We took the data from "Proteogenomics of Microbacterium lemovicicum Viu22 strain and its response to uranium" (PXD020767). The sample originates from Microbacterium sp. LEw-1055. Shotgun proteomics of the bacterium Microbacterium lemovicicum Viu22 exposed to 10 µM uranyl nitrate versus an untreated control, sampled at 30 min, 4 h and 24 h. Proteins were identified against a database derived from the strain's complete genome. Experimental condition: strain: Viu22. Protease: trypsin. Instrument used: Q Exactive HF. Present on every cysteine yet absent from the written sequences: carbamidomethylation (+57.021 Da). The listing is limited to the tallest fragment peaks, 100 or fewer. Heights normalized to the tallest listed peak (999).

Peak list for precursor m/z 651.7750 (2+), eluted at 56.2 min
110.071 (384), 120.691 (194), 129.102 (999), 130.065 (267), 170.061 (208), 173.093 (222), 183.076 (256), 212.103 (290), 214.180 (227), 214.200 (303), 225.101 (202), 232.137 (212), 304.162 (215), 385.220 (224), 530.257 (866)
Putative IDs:
* WEPNMDPEER (confidence 60%)
Peak assignments: 530.257 y4 | 304.162 y2